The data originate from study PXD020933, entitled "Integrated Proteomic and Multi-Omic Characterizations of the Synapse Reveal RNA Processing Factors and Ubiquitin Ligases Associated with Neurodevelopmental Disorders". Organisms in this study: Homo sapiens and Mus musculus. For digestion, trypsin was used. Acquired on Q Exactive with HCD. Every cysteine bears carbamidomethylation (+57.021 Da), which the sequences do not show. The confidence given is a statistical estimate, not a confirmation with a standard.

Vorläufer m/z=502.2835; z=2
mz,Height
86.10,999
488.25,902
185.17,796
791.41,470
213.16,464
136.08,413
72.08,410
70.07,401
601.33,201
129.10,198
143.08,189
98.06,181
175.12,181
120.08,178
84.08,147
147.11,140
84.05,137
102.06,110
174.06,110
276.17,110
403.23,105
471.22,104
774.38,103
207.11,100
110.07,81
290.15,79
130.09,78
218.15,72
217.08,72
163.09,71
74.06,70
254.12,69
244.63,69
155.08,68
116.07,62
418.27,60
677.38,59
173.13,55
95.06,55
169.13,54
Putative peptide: LVW[Trp->Kynurenin]IPSER (probable, 90%)
Formula: C46H74N12O13
Monoisotopic mass: 1002.5498 Da
Share of listed intensity explained: 68%
Bonds covered: 4 of 7
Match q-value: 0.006
Neutral mass: 1002.552 Da
Explained peaks:
imm. P	70.07
imm. V	72.08
imm. E-H2O	84.05
imm. L/I	86.10
imm. E	102.06
y1	175.12
a2	185.17
b2	213.16
int SE	217.08
y4++	244.63
int VW[Trp->Kynurenin]	290.15
b3	403.23
y4-NH3	471.22
y4	488.25
y5	601.33
y6-NH3	774.38
y6	791.41